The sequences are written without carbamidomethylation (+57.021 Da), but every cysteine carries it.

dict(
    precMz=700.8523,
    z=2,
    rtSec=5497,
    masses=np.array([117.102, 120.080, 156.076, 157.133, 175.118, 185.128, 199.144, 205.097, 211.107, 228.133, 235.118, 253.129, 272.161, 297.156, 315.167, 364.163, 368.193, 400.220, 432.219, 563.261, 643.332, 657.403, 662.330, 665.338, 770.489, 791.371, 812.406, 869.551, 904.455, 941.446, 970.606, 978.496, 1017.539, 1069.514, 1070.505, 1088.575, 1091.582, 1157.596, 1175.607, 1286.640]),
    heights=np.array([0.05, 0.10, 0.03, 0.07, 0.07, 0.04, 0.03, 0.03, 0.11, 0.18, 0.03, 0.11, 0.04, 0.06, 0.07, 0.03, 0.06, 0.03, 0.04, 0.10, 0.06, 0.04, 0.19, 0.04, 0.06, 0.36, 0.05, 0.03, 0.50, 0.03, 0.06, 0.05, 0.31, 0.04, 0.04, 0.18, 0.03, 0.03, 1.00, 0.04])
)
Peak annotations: {"immonium F": 120.080, "y1": 156.076, "a2": 157.133, "b2": 185.128, "y2-H2O": 235.118, "y2": 253.129, "y3-NH3": 364.163, "y6": 665.338, "y7": 812.406, "y8": 941.446, "y10": 1069.514}
Call: ALFGAEFANVQPH
Conf.: fairly confident, 90%
Formula: C65H93N17O18 | Theoretical neutral mass: 1399.6884 Da | Intensity explained: 13% | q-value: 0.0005 | Species: Mycobacterium tuberculosis | Neutral mass: 1399.690 Da | Cleavage: one end was not made by the enzyme | Order not fixed by the main ion series: A1-L2, G4-A5, A8-Q11

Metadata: Sample origin: Mycobacterium tuberculosis H37Rv. Enzyme used for proteolysis: trypsin. The instrument used was Orbitrap Eclipse.